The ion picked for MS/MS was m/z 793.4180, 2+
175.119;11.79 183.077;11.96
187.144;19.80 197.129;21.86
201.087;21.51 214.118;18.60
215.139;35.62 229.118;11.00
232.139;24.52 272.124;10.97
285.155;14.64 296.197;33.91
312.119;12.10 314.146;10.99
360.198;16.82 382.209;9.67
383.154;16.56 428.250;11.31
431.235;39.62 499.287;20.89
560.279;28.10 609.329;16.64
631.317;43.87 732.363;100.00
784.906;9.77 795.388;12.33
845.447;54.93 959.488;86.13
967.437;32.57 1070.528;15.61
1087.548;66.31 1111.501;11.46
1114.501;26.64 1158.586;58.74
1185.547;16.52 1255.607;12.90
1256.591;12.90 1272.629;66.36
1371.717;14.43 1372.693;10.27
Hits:
* LTVNAQNLTAEAQGR (almost certain)
Mods: none; Share of listed intensity explained: 81%; Cleavages seen: 13 of 14; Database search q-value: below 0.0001
Matched peaks:
mz,ion
732.363,y7
959.488,y9
1272.629,y12
1087.548,y10
1158.586,y11
845.447,y8
631.317,y6
431.235,y4
215.139,b2
296.197,b3-H2O
560.279,y5
232.139,y2
197.129,b2-H2O
201.087,int(AE)
499.287,b5
187.144,a2
214.118,int(VN)
360.198,y3
1070.528,y10-NH3
285.155,int(VNA)
1255.607,y12-NH3
183.077,int(AE-H2O)
175.119,y1
428.250,b4
314.146,int(NAQ)
272.124,int(AEA)
784.906,precursor-NH3^2+

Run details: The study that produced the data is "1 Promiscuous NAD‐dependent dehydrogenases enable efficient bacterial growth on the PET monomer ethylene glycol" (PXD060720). organism=Paracoccus denitrificans SD1. Sample details: material: cells. Proteolysis was carried out with trypsin. Measured on Orbitrap Exploris 480 (HCD).